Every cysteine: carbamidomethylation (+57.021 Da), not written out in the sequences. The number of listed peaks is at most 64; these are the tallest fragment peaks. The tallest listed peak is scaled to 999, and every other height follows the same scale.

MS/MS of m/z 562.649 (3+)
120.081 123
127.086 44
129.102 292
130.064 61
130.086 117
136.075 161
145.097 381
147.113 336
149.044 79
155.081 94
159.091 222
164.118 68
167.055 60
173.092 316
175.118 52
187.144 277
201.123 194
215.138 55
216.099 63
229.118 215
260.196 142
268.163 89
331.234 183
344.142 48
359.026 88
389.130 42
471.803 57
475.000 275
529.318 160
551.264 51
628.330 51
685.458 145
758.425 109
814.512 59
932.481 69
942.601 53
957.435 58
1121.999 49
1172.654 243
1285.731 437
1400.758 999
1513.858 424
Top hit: ATIDLDDKELQIAIK
Est. probability: 99%
PTMs: none
Chemical formula: C74H128N18O26
Calculated mass: 1684.9247 Da
Explained intensity: 75%
Bonds covered: 11 of 14
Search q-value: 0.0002
Taxon: Flavobacterium johnsoniae
Precursor neutral mass: 1684.925 Da
Stretches of unproven order: A1-T2, L10-I12
Identified fragments:
y1-H2O	129.102
y1-NH3	130.086
a2	145.097
y1	147.113
b2-H2O	155.081
b2	173.092
TI-CO internal	187.144
ID-CO internal	201.123
TI internal	215.138
ID internal	229.118
y2	260.196
b3-H2O	268.163
y3	331.234
DLD internal	344.142
y8^2	471.803
y9^2	529.318
y6	685.458
y7	814.512
y8	942.601
y10	1172.654
y11	1285.731
y12	1400.758
y13	1513.858

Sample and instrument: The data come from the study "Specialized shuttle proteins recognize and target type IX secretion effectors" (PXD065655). The biological material was derived from Flavobacterium johnsoniae. Recorded for this sample: strain: CJ1827 (streptomycin-resistant derivative of ATCC 17061); material: cell lysate; medium: Casitone Yeast Extract (CYE); extract: anti-GFP co-immunoprecipitation after DSSO cross-linking. Enzymatic digestion was performed using trypsin. Acquisition was done on Q Exactive Plus. The peak lists were processed by MaxQuant, which moves fragments of known charge to their 1+ m/z.